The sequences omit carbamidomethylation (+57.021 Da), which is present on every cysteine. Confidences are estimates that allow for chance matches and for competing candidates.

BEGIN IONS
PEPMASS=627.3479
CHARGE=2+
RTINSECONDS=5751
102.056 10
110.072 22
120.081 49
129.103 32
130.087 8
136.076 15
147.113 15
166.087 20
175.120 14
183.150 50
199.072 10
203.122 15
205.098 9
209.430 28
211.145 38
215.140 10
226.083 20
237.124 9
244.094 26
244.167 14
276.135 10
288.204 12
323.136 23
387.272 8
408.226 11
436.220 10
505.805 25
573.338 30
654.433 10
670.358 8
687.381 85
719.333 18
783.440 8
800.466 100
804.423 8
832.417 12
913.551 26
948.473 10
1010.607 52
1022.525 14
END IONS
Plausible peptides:
1. ENPLLNGEVIR [confident, 99%]
Precursor error: +2.9 ppm; Matched intensity: 62%; Bond coverage: 8 of 10; Protein: 3-hydroxyacyl-CoA dehydrogenase type-2 (scu, O18404); Position in protein: 236-246; Protein's organism: Drosophila melanogaster; Neutral mass: 1252.681 Da; Specificity: one end was not made by the enzyme; Stretches of unproven order: E1-N2, G7-E8
Peak annotations: 800.466 y7 | 687.381 y6 | 1010.607 y9 | 183.150 internal-PL-CO | 211.145 internal-PL | 573.338 y5 | 244.094 b2 | 913.551 y8 | 505.805 y9++ | 323.136 b3-H2O | 226.083 b2-H2O | 175.120 y1 | 288.204 y2 | 948.473 b9-H2O | 436.220 b4-H2O | 102.056 a1 | 783.440 y7-NH3 | 670.358 y6-NH3 | 387.272 y3

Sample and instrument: This one is from Drosophila melanogaster. The protein sample was treated with trypsin for digestion. Fragmentation by HCD.